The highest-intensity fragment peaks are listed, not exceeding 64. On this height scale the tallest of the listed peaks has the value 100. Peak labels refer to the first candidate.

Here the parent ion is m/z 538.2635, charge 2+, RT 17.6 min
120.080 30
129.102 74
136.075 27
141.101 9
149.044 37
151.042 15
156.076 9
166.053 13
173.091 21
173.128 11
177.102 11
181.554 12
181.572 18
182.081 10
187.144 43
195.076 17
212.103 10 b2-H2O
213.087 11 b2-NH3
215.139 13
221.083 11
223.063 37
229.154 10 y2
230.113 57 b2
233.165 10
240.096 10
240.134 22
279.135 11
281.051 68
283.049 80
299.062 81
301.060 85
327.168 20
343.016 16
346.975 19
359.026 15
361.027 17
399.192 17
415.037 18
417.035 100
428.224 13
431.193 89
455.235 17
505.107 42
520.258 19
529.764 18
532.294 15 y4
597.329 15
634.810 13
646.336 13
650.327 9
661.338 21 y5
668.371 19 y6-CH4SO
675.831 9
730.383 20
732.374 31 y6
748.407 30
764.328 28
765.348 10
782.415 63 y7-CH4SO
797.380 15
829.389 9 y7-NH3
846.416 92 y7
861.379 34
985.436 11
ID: TQNAEM[+15.9949]RPL
Match confidence: probable, 90%
Alternative assignments: none
Modifications: oxidation on M6
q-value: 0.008

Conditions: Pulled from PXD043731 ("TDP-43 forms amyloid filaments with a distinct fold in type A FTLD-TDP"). The material is from Homo sapiens. The study determines cryo-EM structures of assembled TDP-43 filaments from prefrontal cortex of individuals with type A FTLD-TDP. Mass spectrometry of the sarkosyl-insoluble, pronase-treated filament fraction was used to identify post-translational modifications of assembled TDP-43. The two runs are STAGE-tip fractions of chymotryptic digests; there is no control group. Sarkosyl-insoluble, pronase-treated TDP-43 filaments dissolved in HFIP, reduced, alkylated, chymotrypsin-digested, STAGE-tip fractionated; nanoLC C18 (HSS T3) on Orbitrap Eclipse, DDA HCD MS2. Proteins were cut into peptides with chymotrypsin. Fragment spectra were generated by HCD and measured on Orbitrap Eclipse.